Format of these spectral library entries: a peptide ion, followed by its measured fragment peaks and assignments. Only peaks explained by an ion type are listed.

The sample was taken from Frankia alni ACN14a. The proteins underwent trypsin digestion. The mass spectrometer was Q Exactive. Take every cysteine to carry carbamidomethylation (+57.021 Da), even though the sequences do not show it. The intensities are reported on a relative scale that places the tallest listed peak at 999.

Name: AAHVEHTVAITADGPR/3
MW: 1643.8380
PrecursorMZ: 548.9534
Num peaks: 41
115.087 78 a2
143.082 54 b2
145.098 56 internal TA-CO
157.134 113 internal AI-CO
173.092 49 internal TA
173.128 98 internal TV-CO
175.119 144 y1
185.129 76 internal AI
201.123 48 internal TV
237.135 44 internal HV
255.145 57 y2-NH3
262.130 43 b3-H2O
272.161 60 internal TVA
280.141 175 b3
312.167 62 y3-NH3
323.159 234 b6²⁺
329.194 999 y3
338.182 63 internal HTV
364.677 425 b7-H2O²⁺
373.683 449 b7²⁺
379.206 79 b4
401.205 74 internal ITAD
409.220 200 internal HTVA
414.211 207 b8-H2O²⁺
423.217 205 b8²⁺
444.220 174 y4
449.730 111 b9-H2O²⁺
458.736 276 b9²⁺
508.254 118 b5
515.258 279 y5
616.305 703 y6
645.310 159 b6
728.349 90 b7-H2O
729.387 329 y7
746.358 106 b7
800.426 701 y8
827.416 60 b8-H2O
845.429 59 b8
899.492 155 y9
916.465 156 b9
1000.543 40 y10
Est. probability: 99%

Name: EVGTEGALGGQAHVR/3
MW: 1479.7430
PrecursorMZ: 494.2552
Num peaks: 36
102.055 120 a1
110.072 95 Imm-H
131.082 231 internal GT-CO
141.066 209 internal GT-H2O
157.133 174 internal AL-CO
159.076 161 internal GT
171.113 69 internal LG
175.119 319 y1
185.128 102 internal AL
187.072 104 internal EG
201.123 804 a2
211.108 229 b2-H2O
229.119 99 b2
242.150 90 internal GAL
258.108 114 internal EGA
270.107 94 internal GTE-H2O
274.188 130 y2
288.119 54 internal GTE
334.185 98 y6²⁺
362.696 331 y7²⁺
369.177 139 b4-H2O
411.246 167 y3
419.238 310 y8²⁺
454.758 58 y9²⁺
482.286 214 y4
483.269 235 y10²⁺
538.785 103 y11-H2O²⁺
547.789 89 y11²⁺
610.345 84 y5
645.307 63 b14-NH3²⁺
667.364 233 y6
707.360 61 y7-NH3
724.385 999 y7
837.469 297 y8
908.511 67 y9
965.529 113 y10
Est. probability: 99%